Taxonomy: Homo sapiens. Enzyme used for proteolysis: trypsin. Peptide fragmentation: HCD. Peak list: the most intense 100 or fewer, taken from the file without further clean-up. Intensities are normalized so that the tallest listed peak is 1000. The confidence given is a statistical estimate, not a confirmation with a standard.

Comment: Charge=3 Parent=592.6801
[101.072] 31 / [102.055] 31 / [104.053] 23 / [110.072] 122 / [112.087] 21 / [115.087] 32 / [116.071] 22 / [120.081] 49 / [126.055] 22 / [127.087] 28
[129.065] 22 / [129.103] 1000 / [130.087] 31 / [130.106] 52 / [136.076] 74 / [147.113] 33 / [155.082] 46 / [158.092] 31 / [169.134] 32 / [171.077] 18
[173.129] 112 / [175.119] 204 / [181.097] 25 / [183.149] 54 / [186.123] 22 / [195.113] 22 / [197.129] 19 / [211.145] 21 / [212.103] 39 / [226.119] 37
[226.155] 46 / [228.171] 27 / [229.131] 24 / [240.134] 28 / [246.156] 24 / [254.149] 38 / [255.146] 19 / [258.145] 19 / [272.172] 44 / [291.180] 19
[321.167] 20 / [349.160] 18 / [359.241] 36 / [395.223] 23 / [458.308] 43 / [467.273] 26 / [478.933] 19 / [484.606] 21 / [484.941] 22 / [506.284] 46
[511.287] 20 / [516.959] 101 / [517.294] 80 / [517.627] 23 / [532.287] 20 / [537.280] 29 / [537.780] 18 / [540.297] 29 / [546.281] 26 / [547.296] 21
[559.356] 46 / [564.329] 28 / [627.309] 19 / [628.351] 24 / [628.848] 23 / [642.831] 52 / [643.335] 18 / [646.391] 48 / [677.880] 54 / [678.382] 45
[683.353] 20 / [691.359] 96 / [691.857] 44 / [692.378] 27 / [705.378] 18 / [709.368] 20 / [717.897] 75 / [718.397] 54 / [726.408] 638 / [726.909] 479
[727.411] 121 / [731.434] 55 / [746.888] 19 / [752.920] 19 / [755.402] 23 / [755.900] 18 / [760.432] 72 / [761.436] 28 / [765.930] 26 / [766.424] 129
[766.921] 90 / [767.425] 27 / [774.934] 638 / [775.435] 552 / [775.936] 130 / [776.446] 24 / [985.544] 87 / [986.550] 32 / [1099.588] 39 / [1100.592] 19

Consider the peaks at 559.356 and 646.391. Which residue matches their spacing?
The observed gap, 87.035, agrees with the residue mass of serine (S), 87.032.

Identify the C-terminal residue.
Arginine (R)

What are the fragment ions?
m/z 175.119: y1 +R
m/z 246.156: y2 +A
m/z 359.241: y3 +L
m/z 458.308: y4 +V
m/z 559.356: y5 +T
m/z 646.391: y6 +S
m/z 760.432: y7 +N
m/z 985.544: y9 +PQ
m/z 1099.588: y10 +N
m/z 628.351: y11++ +R
m/z 677.880: y12++ +V
m/z 726.408: y13++ +P
m/z 484.606: y13+++
m/z 774.934: y14++ +P
m/z 516.959: y14+++
m/z 228.171: b2 +VK
m/z 158.092: y1-NH3
m/z 229.131: y2-NH3
m/z 717.897: y13-NH3++
m/z 766.424: y14-NH3++
m/z 211.145: b2-NH3
m/z 169.134: int. PV-CO
m/z 195.113: int. PP
m/z 197.129: int. PV
m/z 212.103: int. NP
m/z 226.119: int. PQ
m/z 226.155: int. KP
m/z 467.273: int. PVRN
m/z 564.329: int. PPVRN
m/z 627.309: int. PQNSTV
m/z 101.072: imm(Q)
m/z 112.087: imm(R-NH3)
m/z 484.941: y13+++ isotope
m/z 517.294: y14+++ isotope
m/z 517.627: y14+++ 2nd isotope
m/z 628.848: y11++ isotope
m/z 678.382: y12++ isotope
m/z 718.397: y13-NH3++ isotope
m/z 726.909: y13++ isotope
m/z 727.411: y13++ 2nd isotope
m/z 761.436: y7 isotope
m/z 766.921: y14-NH3++ isotope
m/z 767.425: y14-NH3++ 2nd isotope
m/z 775.435: y14++ isotope
m/z 775.936: y14++ 2nd isotope
m/z 986.550: y9 isotope
m/z 1100.592: y10 isotope

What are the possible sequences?
VKPPVRNPQNSTVLAR
Confidence in the match: 0.99
Also possible: none found